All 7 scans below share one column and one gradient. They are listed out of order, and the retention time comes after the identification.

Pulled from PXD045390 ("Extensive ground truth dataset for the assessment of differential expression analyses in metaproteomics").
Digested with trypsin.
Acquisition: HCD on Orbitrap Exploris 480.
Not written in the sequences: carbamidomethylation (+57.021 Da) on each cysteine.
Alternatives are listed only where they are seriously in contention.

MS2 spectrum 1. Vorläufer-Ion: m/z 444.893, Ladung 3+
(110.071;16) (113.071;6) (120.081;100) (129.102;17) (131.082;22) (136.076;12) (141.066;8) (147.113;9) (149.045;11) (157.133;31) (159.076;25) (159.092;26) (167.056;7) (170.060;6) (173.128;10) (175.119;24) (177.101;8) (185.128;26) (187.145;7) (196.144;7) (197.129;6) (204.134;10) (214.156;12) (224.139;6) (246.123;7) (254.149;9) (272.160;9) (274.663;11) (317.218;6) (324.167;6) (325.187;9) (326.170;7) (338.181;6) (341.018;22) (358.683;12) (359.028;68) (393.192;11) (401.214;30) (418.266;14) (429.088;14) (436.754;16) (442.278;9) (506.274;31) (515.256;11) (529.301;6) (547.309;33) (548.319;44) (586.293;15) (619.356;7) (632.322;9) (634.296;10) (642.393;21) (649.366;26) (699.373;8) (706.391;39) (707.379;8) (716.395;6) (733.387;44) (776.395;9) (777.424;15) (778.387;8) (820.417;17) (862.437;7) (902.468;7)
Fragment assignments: 110.071 imm H, 120.081 imm F, 136.076 imm Y, 175.119 y1, 324.167 int(SVH), 401.214 y3, 515.256 y4, 586.293 y5, 634.296 b5, 699.373 y6, 862.437 y7
Hits:
* FSVHYIANPER (0.99)
Likely also present: LASIIAM(ox)R, charge 2, m/z 445.76; its peaks: 185.128 b2, 272.160 b3, 393.192 y3, 506.274 y4, 619.356 y5, 706.391 y6, 716.395 b7, 777.424 y7
Elution time: 59.2 minutes

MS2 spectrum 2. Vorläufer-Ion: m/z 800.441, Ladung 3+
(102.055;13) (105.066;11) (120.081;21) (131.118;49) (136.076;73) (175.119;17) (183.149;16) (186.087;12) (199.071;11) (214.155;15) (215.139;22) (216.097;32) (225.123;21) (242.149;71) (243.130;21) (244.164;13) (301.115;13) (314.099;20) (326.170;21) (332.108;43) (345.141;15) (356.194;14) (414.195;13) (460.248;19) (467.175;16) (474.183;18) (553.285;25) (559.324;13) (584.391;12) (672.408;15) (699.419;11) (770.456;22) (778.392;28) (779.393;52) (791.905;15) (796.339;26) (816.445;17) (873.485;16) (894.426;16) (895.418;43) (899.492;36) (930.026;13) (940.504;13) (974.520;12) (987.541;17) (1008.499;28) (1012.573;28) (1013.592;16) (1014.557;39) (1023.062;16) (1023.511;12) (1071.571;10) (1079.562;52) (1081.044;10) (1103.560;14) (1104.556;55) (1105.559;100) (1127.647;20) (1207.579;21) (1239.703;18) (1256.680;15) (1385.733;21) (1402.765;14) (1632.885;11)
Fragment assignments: 102.055 imm E, 136.076 imm Y, 214.155 a2, 225.123 b2-NH3, 242.149 b2, 244.164 y2, 301.115 int(NAD), 356.194 b3, 414.195 int(NADL), 584.391 y5, 699.419 y6, 770.456 y7, 816.445 y14^2, 899.492 y8, 1012.573 y9, 1079.562 y19^2, 1239.703 y11, 1385.733 y12-NH3, 1402.765 y12
Hits:
* LQNADLLTQYNLIEADLARPK (0.90)
Elution time: 115.2 minutes

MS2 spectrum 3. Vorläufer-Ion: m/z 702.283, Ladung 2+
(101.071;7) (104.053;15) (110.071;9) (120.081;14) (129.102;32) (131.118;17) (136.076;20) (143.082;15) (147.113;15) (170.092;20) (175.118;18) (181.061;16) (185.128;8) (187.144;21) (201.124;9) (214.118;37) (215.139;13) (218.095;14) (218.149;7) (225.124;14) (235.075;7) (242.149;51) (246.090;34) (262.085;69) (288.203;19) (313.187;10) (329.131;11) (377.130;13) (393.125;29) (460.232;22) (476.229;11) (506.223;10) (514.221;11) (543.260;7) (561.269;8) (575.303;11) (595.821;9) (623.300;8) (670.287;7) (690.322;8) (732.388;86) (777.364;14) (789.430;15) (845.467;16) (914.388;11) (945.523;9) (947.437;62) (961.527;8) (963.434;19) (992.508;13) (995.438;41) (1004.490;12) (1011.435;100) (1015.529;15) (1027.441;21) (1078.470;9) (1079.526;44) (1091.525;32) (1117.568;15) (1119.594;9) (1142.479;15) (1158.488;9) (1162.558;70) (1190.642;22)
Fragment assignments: 104.053 imm M, 136.076 imm Y, 175.118 y1, 262.085 b2, 393.125 b3, 460.232 y4, 506.223 y9^2, 623.300 y5, 670.287 parent-CH4SO^2, 914.388 y8, 947.437 y9-CH4SO, 1011.435 y9, 1142.479 y10
Hits:
* NM(ox)MPSGM(ox)YPGMR (0.85)
* NMM(ox)PSGM(ox)YPGMR (0.10)
Localization is not certain.
Elution time: 63.8 minutes

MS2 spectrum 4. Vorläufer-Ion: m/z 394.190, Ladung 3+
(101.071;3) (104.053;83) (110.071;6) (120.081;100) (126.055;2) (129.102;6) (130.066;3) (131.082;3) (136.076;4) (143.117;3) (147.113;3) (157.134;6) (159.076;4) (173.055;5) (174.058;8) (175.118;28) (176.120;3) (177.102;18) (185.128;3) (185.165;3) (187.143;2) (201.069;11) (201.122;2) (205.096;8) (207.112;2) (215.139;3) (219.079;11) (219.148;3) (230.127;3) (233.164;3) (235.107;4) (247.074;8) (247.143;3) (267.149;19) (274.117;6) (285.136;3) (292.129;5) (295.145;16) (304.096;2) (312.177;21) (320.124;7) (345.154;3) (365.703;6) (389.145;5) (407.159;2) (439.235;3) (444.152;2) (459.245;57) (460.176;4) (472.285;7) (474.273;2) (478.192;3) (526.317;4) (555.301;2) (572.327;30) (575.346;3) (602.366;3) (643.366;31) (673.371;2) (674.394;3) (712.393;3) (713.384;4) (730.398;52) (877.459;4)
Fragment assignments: 104.053 imm M, 110.071 imm H, 120.081 imm F, 131.082 int(SA-CO), 157.134 int(AI-CO), 159.076 int(SA), 173.055 int(DG), 175.118 y1, 176.120 y1 13C, 177.102 int(GF-CO), 185.128 int(AI), 205.096 int(GF), 207.112 int(FS-CO), 219.079 a2, 230.127 y3^2, 235.107 int(FS), 247.074 b2, 274.117 int(GFS-H2O), 285.136 int(FH), 292.129 int(GFS), 304.096 b3, 312.177 y2, 320.124 int(DGF), 365.703 y6^2, 439.235 y7^2, 459.245 y3, 555.301 y4-NH3, 572.327 y4, 643.366 y5, 712.393 y6-H2O, 730.398 y6, 877.459 y7
Hits:
* MDGFSAIFHR (0.99)
Elution time: 82.8 minutes

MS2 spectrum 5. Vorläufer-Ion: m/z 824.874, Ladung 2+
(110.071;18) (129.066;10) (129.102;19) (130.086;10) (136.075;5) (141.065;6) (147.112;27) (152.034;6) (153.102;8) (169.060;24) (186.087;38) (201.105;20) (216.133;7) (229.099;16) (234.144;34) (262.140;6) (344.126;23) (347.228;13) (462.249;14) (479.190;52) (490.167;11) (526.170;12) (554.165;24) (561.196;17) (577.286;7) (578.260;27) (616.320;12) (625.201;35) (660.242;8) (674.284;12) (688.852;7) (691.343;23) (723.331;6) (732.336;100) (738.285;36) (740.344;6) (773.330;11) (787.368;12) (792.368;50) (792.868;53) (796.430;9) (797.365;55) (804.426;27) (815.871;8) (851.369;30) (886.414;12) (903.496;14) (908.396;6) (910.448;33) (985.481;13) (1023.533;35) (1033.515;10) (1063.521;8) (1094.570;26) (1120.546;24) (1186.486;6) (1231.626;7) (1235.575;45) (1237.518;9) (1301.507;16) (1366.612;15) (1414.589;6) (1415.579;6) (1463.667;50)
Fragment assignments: 129.102 y1-H2O, 130.086 y1-NH3, 147.112 y1, 169.060 b2-NH3, 186.087 b2, 262.140 y2, 344.126 int(PMD), 479.190 y4, 578.260 y5, 660.242 int(PMDGCV), 691.343 y6, 723.331 y13-H2O^2, 732.336 y13^2, 804.426 y7, 815.871 parent-H2O^2, 903.496 y8, 1063.521 y9, 1120.546 y10, 1235.575 y11, 1366.612 y12, 1463.667 y13
Hits:
* GQPMDGCVLLVGCDK (0.99)
Elution time: 86.8 minutes

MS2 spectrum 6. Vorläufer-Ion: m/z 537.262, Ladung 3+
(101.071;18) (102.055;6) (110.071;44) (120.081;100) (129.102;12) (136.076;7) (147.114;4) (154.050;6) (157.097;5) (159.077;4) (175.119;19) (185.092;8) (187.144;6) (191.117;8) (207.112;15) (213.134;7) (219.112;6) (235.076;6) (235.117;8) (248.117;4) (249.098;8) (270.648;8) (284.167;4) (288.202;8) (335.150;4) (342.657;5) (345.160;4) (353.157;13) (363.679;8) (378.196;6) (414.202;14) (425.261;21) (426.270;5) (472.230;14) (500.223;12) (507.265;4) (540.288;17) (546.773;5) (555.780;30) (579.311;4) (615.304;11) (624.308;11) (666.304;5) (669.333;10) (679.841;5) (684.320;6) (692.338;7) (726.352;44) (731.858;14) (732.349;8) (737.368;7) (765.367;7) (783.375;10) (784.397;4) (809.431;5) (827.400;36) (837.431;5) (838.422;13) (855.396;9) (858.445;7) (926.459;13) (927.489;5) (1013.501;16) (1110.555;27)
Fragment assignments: 101.071 imm Q, 102.055 imm E, 110.071 imm H, 120.081 imm F, 157.097 int(PS-CO), 159.077 int(TG), 175.119 y1, 185.092 int(PS), 207.112 a2, 213.134 y3^2, 235.117 int(HP), 270.648 y4^2, 288.202 y2, 342.657 b6^2, 353.157 int(SQH), 363.679 y6^2, 414.202 y7^2, 425.261 y3, 472.230 a4, 500.223 b4, 540.288 y4, 546.773 y10-H2O^2, 555.780 y10^2, 615.304 y11-H2O^2, 624.308 y11^2, 666.304 b6-H2O, 669.333 y5, 726.352 y6, 731.858 y13^2, 765.367 b7-H2O, 783.375 b7, 827.400 y7, 1013.501 y9, 1110.555 y10
Hits:
* FSQHPSVTGEDHIR (0.99)
Elution time: 42.0 minutes

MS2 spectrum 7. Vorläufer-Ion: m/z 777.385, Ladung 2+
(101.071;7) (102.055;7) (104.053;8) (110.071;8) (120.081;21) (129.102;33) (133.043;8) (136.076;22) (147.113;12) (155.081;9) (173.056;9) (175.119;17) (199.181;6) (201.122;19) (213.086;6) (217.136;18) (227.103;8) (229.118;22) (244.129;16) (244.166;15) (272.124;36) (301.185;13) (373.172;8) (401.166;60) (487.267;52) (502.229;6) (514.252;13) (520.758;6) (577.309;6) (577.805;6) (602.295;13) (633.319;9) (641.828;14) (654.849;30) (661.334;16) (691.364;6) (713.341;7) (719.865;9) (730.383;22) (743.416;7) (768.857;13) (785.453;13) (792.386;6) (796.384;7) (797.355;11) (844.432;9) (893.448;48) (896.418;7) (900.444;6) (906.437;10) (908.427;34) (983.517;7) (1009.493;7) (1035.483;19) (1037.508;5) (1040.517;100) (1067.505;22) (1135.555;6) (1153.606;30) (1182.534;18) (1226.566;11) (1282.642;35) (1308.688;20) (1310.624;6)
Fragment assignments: 102.055 imm E, 120.081 imm F, 129.102 y1-H2O, 136.076 imm Y, 147.113 y1, 155.081 int(GP), 173.056 b2, 201.122 int(VE-CO), 229.118 int(VE), 244.129 a3, 244.166 y2, 272.124 b3, 301.185 y3, 373.172 a4, 401.166 b4, 487.267 y4, 514.252 b5, 520.758 y8^2, 577.309 y9^2, 602.295 y5, 633.319 y10-NH3^2, 641.828 y10^2, 691.364 y11^2, 719.865 y12^2, 730.383 y6, 893.448 y7, 1040.517 y8, 1067.505 b9, 1153.606 y9, 1282.642 y10, 1310.624 b11
Hits:
* DGVEIFYKDWGPK (0.99)
Elution time: 98.2 minutes